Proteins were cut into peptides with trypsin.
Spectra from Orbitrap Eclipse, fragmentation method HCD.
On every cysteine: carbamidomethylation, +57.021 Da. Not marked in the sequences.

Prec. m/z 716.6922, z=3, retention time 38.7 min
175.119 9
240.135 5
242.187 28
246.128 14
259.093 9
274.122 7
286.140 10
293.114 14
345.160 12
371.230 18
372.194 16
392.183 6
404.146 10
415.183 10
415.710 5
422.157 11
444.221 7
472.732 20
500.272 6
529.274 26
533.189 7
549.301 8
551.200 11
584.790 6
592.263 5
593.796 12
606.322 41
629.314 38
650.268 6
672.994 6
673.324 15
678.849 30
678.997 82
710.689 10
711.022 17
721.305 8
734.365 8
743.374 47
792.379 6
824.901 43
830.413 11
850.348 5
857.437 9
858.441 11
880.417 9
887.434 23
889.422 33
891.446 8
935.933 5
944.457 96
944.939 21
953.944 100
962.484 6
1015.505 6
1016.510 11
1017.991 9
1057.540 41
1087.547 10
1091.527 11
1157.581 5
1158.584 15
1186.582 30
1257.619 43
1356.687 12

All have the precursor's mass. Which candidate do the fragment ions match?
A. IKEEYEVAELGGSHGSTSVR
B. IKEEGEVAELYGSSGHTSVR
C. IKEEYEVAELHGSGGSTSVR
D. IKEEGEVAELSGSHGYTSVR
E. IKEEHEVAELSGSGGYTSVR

(A)

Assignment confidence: 99%
Assigned peaks:
175.119	y(1)
242.187	b(2)
259.093	internal EE
293.114	internal EY
371.230	b(3)
372.194	y(7)++
392.183	internal YEV
404.146	internal EEY-H2O
415.710	y(8)++
422.157	internal EEY
444.221	y(9)++
472.732	y(10)++
500.272	b(4)
529.274	y(11)++
549.301	y(5)
551.200	internal EEYE
584.790	y(12)-H2O++
593.796	y(12)++
606.322	y(6)
629.314	y(13)++
678.849	y(14)++
678.997	y(19)+++
710.689	parent-H2O+++
711.022	parent-NH3+++
734.365	y(15)-H2O++
743.374	y(7)
792.379	b(6)
824.901	y(16)++
830.413	y(8)
880.417	y(17)-H2O++
887.434	y(9)
889.422	y(17)++
891.446	b(7)
944.457	y(10)
944.939	y(18)-H2O++
953.944	y(18)++
962.484	b(8)
1017.991	y(19)++
1057.540	y(11)
1091.527	b(9)
1186.582	y(12)
1257.619	y(13)
1356.687	y(14)
Probably mixed in: CLAAASPEAEGGGLK (2+), giving b(2) 274.122, b(3) 345.160, y(9) 857.437, y(11) 1015.505, y(13) 1157.581